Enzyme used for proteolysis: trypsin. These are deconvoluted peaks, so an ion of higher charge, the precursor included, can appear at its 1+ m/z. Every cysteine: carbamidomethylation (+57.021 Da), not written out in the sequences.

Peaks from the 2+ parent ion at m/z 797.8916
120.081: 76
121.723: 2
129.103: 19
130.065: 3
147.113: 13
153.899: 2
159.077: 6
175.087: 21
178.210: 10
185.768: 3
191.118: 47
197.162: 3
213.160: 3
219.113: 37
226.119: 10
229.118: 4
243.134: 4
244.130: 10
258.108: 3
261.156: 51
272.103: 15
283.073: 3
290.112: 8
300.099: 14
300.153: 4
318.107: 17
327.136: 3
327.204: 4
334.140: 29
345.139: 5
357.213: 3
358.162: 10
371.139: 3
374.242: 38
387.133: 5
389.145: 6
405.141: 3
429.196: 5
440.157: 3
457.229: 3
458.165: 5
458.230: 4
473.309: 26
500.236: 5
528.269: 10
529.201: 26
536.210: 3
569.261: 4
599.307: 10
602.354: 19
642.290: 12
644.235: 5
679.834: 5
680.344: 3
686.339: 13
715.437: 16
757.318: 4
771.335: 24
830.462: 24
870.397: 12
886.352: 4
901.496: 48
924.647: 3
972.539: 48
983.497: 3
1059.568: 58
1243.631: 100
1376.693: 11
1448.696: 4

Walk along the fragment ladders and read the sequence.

The neutral mass calculated from the precursor m/z 797.8916 and charge 2+ is 1593.769 Da.

y series | from C-terminus | start H2O + H+ (19.018):
y1 147.113: +128.095 = K
y2 261.156: +114.043 = N
y3 374.242: +113.086 = L/I
y4 473.309: +99.067 = V
y5 602.354: +129.045 = E
y6 715.437: +113.083 = L/I
y7 830.462: +115.025 = D
y8 901.496: +71.034 = A
y9 972.539: +71.043 = A
y10 1059.568: +87.029 = S
Between the last y ion and the whole peptide (MH+): 535.21 = an unassigned stretch

From the N-terminus, the b series, with one proton (1.007) as its origin:
b2 219.113: +218.106 = a gap that may be A + F (this step gives no order)
b3 334.140: +115.027 = D
b ion 536.210: +202.070 = a gap that may be A + M, or D + S (this step gives no order)

That gives (218.106 Da)D(202.070 Da)SAADLEVLNK; these steps do not settle the rest. Any L could be I.

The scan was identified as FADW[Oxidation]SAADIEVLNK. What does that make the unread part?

218.106: FA, 218.106 by calculation
202.070: W[Oxidation], 202.074 by calculation
Calculated mass 1593.767 Da; observed 1593.769 Da.

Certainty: 90%
Labelled peaks: y1 = 147.113, y2 = 261.156, y3 = 374.242, y4 = 473.309, y5 = 602.354, y6 = 715.437, y7 = 830.462, y8 = 901.496, y9 = 972.539, y10 = 1059.568, b2 = 219.113, b3 = 334.140, b4 = 536.210, y1-H2O = 129.103, y2-NH3 = 244.130, y3-NH3 = 357.213, y11-H2O = 1243.631, y12-H2O^2 = 679.834, a2 = 191.118, int SA = 159.077, int VL = 213.160, int DI = 229.118, int IE = 243.134, int AAD = 258.108, int W[Oxidation]S-H2O = 272.103, int W[Oxidation]S = 290.112, int ADI = 300.153, int DW[Oxidation] = 318.107, int VLN = 327.204, int SAAD = 345.139, int DIE = 358.162, int DW[Oxidation]S-H2O = 387.133, int ADW[Oxidation] = 389.145, int DW[Oxidation]S = 405.141, int ADIE = 429.196, int DIEV = 457.229, F immonium = 120.081